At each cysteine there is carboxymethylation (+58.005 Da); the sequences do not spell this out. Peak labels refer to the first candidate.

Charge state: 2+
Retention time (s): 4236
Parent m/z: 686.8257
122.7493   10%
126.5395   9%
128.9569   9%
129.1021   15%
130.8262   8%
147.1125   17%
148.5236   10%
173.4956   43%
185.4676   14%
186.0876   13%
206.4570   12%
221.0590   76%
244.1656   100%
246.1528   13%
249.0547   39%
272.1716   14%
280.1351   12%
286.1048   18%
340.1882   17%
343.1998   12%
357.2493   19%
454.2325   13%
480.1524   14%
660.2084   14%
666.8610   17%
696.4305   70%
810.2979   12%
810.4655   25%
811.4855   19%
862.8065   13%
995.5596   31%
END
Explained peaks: [(147.11, "y(1) +K"), (244.17, "y(2) +P"), (357.25, "y(3) +L"), (696.43, "y(6) +PEL"), (810.47, "y(7) +N"), (995.56, "y(9) +GQ"), (249.05, "b(2) +SC"), (129.10, "y(1)-H2O"), (221.06, "a(2)"), (186.09, "int(GQ)"), (340.19, "int(PEL)"), (454.23, "int(NPEL)")]
Best match: SCEGQNPELLPK (99%)
Modifications: only the fixed ones | Theoretical neutral mass: 1371.6340 Da | Share of listed intensity explained: 62% | Bonds covered: 7 of 11 | Organism: Homo sapiens | Observed mass: 1371.637 Da

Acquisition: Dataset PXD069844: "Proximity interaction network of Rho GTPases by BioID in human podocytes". Derived from Homo sapiens. The sample: material: immortalized podocytes, streptavidin pulldown. Enzyme: trypsin. The mass spectrometer used for acquisition was Orbitrap Fusion.